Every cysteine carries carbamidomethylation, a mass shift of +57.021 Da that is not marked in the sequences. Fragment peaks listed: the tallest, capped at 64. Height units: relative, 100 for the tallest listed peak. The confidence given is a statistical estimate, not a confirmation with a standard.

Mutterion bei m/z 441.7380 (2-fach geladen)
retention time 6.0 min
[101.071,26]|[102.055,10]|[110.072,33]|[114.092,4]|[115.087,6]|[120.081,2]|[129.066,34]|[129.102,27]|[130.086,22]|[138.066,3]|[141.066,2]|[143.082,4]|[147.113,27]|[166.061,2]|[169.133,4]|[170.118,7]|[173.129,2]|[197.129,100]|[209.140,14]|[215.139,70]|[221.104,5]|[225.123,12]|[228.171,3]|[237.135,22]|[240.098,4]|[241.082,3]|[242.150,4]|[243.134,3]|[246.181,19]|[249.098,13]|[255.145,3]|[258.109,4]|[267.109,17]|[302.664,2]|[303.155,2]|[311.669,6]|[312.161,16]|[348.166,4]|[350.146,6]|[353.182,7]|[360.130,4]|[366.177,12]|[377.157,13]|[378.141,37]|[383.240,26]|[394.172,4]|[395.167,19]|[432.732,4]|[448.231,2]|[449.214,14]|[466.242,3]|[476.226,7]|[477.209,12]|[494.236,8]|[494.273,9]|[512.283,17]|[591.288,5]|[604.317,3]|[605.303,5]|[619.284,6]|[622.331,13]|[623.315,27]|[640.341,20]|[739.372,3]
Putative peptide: EIQEHVK
Confidence: near certain
Modifications: none
Monoisotopic mass: 881.4607 Da
Precursor mass error: +0.9 ppm
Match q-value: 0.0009
Residues whose order the peaks leave open: E1-I2
Matched peaks: a2 at 215.139 | H immonium at 110.072 | y1-18 at 129.102 | y5-17 at 623.315 | y1 at 147.113 | Q immonium at 101.071 | y3 at 383.240 | internal-HV at 237.135 | y1-17 at 130.086 | y5 at 640.341 | internal-QEH at 395.167 | y2 at 246.181 | internal-EH at 267.109 | y4 at 512.283 | y5-17^2 at 312.161 | internal-HV-28 at 209.140 | y5-18 at 622.331 | internal-EH-18 at 249.098 | internal-QEH-18 at 377.157 | b2-18 at 225.123 | internal-EHV at 366.177 | a1 at 102.055 | y4-18 at 494.273 | internal-QEHV at 494.236 | b3-18 at 353.182 | b5-18 at 619.284 | y5-18^2 at 311.669 | internal-QE at 258.109 | internal-EHV-18 at 348.166 | internal-QE-18 at 240.098 | internal-IQ at 242.150 | precursor-18^2 at 432.732 | b2 at 243.134 | y2-18 at 228.171

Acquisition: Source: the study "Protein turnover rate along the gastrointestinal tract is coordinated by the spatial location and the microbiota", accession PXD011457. The biological source of the sample is Mus musculus. Recorded for this sample: treatment: germ-free. The protease used was trypsin. Precursor fragmentation: HCD.